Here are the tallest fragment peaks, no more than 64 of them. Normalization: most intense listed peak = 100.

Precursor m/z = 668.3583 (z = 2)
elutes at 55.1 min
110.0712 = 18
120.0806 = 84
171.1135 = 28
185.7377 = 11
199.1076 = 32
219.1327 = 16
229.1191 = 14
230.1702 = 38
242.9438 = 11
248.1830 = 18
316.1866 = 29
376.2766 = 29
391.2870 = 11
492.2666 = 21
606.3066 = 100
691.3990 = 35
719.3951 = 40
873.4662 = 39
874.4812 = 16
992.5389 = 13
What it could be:
  [TMT6plex]-DFNIPGFPTV: confident
Modified residues: a TMT 6/10/11-plex tag on the N-terminus
Elemental formula: C61[13C]4H95N12[15N]O17
Mass error: -4.0 ppm
Matched intensity: 77%
Bonds covered: 6 of 9
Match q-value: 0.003
Source protein: Sulfhydryl oxidase 1 (QSOX1, O00391)
Residues: 112-121
Organism: Homo sapiens
Cleavage: one end was not made by the enzyme
Ions assigned:
120.0806: imm. F
171.1135: PT-CO internal
199.1076: PT internal
219.1327: y2
230.1702: tag ion
316.1866: y3
492.2666: b2
606.3066: b3
691.3990: a4
719.3951: b4
873.4662: b6

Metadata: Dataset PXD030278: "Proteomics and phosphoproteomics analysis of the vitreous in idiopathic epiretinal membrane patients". Sample source (organism): Homo sapiens. The study characterizes the vitreous proteome and phosphoproteome of patients with idiopathic epiretinal membrane, compared with patients with idiopathic macular hole as controls, to find fibrosis-related biomarkers and therapeutic targets. Samples were TMT-labelled and pooled, with parallel reaction monitoring used for verification. Protease for the digest: trypsin. Acquired on Orbitrap Exploris 480 with HCD.